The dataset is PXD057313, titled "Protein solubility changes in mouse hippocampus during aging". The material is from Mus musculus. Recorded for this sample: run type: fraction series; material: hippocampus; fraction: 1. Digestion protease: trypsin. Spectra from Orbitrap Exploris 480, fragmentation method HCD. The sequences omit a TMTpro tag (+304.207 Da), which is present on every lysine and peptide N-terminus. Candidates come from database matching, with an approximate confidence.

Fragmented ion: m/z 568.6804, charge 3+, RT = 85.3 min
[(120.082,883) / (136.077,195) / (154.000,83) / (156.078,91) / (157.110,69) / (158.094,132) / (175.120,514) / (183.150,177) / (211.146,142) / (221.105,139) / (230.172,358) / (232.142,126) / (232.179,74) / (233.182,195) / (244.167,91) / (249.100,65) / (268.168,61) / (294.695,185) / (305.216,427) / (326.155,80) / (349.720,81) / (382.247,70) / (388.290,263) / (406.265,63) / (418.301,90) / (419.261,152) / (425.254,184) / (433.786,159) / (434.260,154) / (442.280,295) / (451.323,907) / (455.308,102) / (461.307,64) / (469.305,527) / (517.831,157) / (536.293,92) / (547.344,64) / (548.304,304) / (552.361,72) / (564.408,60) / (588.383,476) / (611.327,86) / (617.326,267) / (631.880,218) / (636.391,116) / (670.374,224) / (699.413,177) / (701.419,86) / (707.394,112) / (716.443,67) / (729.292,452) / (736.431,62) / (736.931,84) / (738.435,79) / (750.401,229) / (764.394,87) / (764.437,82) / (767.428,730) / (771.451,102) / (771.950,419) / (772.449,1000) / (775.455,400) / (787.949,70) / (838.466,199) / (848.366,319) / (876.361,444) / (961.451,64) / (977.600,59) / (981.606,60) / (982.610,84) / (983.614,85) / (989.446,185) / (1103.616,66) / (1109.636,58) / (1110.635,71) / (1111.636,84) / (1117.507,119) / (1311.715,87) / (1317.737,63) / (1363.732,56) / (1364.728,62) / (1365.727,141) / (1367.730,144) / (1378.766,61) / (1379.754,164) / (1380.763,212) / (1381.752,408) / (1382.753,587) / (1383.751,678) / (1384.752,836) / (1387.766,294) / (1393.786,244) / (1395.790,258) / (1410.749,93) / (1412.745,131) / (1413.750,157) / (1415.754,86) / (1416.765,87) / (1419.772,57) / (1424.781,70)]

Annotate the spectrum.
y1 (175.120); y2 (232.142); y4 (442.280); y6 (670.374); y7 (767.428); y8 (838.466); b1 (434.260); b2++ (433.786); b3++ (469.305); b4++ (517.831); b6++ (631.880); y1-H2O (157.110); y1-NH3 (158.094); y4-NH3 (425.254); y7-NH3 (750.401); a1 (406.265); tag ion (305.216)

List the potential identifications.
EKAPPMPIGR (prob. 0.99)

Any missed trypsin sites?
It contains 1, located after K2.

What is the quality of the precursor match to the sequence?
The error is +8.5 ppm relative to the theoretical m/z of 568.6756.

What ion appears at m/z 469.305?
The peak at m/z 469.305 is the ion b3++, which here means the first 3 residues (EKA), charge 2+.

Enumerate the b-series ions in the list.
b1, b2, b3, b4 and b6.